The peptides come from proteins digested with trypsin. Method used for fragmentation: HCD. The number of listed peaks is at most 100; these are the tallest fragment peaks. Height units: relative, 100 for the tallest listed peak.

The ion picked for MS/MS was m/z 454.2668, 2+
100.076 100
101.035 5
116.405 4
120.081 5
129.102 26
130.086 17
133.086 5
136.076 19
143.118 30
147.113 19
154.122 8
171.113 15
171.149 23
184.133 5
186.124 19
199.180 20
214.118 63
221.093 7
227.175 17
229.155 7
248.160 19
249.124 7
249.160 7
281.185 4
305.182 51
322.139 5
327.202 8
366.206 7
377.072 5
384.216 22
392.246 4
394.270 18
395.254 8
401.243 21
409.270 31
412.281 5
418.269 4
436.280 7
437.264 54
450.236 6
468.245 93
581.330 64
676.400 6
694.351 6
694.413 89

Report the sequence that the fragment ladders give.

Charge 2+ and m/z 454.2668 put the neutral mass of the precursor at 906.519 Da.

The y ions, taken from the C-terminus, build up from water plus a proton (19.018):
y1 147.113: +128.095 = K
y2 248.160: +101.047 = T
y3 305.182: +57.022 = G
y4 468.245: +163.063 = Y
y5 581.330: +113.085 = L/I
y6 694.413: +113.083 = L/I
Going from the last y ion to the whole peptide (MH+): 213.11 = a gap that could be G + R, or N + V

b ions, from the N-terminus, starting at a proton (1.007):
b1 101.035: +100.028 = G with the terminal +43.01
b2 214.118: +113.083 = L/I
b3 327.202: +113.084 = L/I

Peptide match [Carbamyl]-GILLYGTK; calc. mass 906.517 Da. Note that the steps do not separate L from I.

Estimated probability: 0.85
Peaks accounted for:
101.035	b1
129.102	y1-H2O
130.086	y1-NH3
136.076	Y immonium
147.113	y1
186.124	a2
199.180	IL-CO internal
214.118	b2
221.093	YG internal
227.175	IL internal
248.160	y2
305.182	y3
322.139	YGT internal
327.202	b3
450.236	y4-H2O
468.245	y4
581.330	y5
676.400	y6-H2O
694.413	y6